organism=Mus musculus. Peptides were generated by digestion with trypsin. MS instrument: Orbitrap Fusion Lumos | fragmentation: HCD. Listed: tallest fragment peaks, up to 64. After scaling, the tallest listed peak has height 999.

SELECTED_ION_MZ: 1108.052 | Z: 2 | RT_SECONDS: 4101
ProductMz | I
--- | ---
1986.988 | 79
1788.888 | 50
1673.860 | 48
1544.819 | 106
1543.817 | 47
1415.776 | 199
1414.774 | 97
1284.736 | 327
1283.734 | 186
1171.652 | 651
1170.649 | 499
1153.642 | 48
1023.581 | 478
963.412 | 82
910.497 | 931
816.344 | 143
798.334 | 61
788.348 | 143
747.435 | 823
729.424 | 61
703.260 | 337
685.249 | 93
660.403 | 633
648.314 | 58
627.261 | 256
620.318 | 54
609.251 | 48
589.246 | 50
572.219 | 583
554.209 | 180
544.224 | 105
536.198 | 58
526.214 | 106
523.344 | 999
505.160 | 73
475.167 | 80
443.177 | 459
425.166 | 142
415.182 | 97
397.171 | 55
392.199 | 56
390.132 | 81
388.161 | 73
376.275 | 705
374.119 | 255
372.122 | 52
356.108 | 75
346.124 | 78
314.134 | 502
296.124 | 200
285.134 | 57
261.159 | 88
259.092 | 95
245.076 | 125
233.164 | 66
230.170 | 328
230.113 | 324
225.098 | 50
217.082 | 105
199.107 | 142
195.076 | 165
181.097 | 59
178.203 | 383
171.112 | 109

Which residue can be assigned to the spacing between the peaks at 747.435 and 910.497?
Subtraction gives 163.062, which matches the residue mass of tyrosine (Y) (163.063).

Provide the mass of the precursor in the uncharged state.
The neutral mass is 2214.089 Da, from (m/z − 1.00728) × 2.

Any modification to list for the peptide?
Yep: a TMT 6/10/11-plex tag on K16.

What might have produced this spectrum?
TQPTDEEMLFIYSHFK[TMT6plex], 0.99

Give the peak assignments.
171.112: internal PT-CO, 181.097: internal PT-H2O, 199.107: internal PT, 217.082: internal TD, 225.098: internal SH, 230.113: b2, 230.170: cleaved tag, 233.164: internal LF-CO, 245.076: internal DE, 259.092: internal EE, 261.159: internal LF, 285.134: internal HF, 296.124: internal PTD-H2O, 314.134: internal PTD, 346.124: internal TDE, 356.108: internal DEE-H2O, 372.122: internal EEM-H2O, 374.119: internal DEE, 376.275: y1, 388.161: internal YSH, 390.132: internal EEM, 392.199: internal MLF, 443.177: internal PTDE, 475.167: internal TDEE, 505.160: internal DEEM, 523.344: y2, 526.214: b5-NH3, 572.219: internal PTDEE, 660.403: y3, 703.260: internal PTDEEM, 729.424: y4-H2O, 747.435: y4, 910.497: y5, 1023.581: y6, 1170.649: y7, 1171.652: y7+i, 1283.734: y8, 1414.774: y9, 1543.817: y10